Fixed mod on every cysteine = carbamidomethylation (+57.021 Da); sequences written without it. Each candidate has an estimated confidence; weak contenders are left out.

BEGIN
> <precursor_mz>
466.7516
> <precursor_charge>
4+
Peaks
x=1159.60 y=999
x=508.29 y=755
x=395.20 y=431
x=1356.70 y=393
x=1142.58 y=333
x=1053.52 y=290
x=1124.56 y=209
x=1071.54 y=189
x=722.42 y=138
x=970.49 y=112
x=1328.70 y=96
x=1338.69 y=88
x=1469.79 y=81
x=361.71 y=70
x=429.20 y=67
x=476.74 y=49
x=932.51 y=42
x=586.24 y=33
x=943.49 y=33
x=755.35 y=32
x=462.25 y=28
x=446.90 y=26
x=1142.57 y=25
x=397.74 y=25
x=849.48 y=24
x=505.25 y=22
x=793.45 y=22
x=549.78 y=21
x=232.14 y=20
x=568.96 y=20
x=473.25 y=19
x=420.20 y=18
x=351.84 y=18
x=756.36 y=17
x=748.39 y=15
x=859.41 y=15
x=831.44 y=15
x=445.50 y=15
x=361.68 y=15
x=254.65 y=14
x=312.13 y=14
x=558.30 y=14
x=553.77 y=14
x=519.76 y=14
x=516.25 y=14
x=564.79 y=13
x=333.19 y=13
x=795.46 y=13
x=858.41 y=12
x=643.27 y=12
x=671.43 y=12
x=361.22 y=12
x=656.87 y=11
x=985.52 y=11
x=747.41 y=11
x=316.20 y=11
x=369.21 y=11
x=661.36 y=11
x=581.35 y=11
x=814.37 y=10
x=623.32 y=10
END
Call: SSHHHGLTITAK(hib)LYGR (prob. 0.90)
Modified residues: hydroxyisobutyrylation on K12
Theoretical neutral mass: 1862.9751 Da
Error: +1.2 ppm
Intensity explained: 62%
Bond coverage: 11 of 15
Protein: Protein AMBP (Ambp, Q07456)
Residues: 137-152
Residues the ladder does not order: S1-H3, G15-R16
Fragment assignments:
y2 232.14
y4^2 254.65
b3 312.13
y5^2 361.71
y3 395.20
b8-H2O^2 420.20
b8^2 429.20
precursor-H2O^4 462.25
b9-H2O^2 476.74
y4 508.29
b5 586.24
b6 643.27
y5 722.42
b7 756.36
y6 793.45
b9 970.49
b10-H2O 1053.52
b10 1071.54
b11-H2O 1124.56
b11 1142.57
a12 1328.70
b12-H2O 1338.69
b12 1356.70
b13 1469.79

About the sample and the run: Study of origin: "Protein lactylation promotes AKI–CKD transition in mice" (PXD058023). The biological source of the sample is Mus musculus. Recorded for this sample: material: kidney. Peptides were generated by digestion with trypsin. MS used: timsTOF Pro. Fragments with a clear isotope pattern were recalculated as singly charged ions.